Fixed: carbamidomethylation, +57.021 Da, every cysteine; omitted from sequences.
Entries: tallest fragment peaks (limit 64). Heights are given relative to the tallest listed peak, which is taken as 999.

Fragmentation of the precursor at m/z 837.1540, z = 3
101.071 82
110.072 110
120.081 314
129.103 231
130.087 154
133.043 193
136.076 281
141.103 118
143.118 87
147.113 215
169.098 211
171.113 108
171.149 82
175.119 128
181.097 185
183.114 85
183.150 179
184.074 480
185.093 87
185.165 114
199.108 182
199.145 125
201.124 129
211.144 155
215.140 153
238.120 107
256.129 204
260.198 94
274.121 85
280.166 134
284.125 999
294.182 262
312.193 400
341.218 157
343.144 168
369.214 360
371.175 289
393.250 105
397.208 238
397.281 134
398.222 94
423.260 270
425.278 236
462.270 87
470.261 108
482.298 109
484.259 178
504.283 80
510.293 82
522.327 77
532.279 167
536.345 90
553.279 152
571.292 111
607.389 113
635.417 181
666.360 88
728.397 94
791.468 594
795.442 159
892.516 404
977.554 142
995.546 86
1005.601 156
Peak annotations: 147.11 -> y1 +K | 260.20 -> y2 +L | 423.26 -> y3 +Y | 536.35 -> y4 +I | 607.39 -> y5 +A | 791.47 -> y7 +PS | 892.52 -> y8 +T | 1005.60 -> y9 +L | 199.11 -> b2 +PT | 312.19 -> b3 +L | 425.28 -> b4 +L | 522.33 -> b5 +P | 635.42 -> b6 +L | 795.44 -> b7 +C | 129.10 -> y1-H2O | 130.09 -> y1-NH3 | 181.10 -> b2-H2O | 294.18 -> b3-H2O | 977.55 -> b9-H2O | 171.11 -> a2 | 397.28 -> a4 | 238.12 -> int(PSA-H2O) | 256.13 -> int(PSA) | 284.13 -> int(PAD) | 369.21 -> int(SLPA) | 371.18 -> int(PLC) | 397.21 -> int(LPAD) | 484.26 -> int(LPLC) | 510.29 -> int(PADLL) | 532.28 -> int(PSAIY) | 571.29 -> int(PLCIS) | 133.04 -> immonium C(cam) | 136.08 -> immonium Y
Best match: PTLLPLCISLPADLLTPSAIYLK - 99%
Chemical formula: C118H197N25O32S; Calculated monoisotopic mass: 2508.4277 Da; Intensity explained: 64%; Backbone bonds with an ion: 14 of 22; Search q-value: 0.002; Source protein: Anthranilate synthase component I (trp-2, F5HB18); Residues: 33-55; Organism: Neurospora crassa; Residues the ladder does not order: P1-T2, I8-L14, P17-S18

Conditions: The sample derives from Neurospora crassa. Recorded for this sample: strain: FGSC 2489; genotype: wild type; medium: Vogel's salts, pre-grown on 2% sucrose; treatment: D-galacturonic acid + L-rhamnose; dose: 1 mM each; time: 2 minute. Proteins were digested with trypsin. Instrument of acquisition: Q Exactive.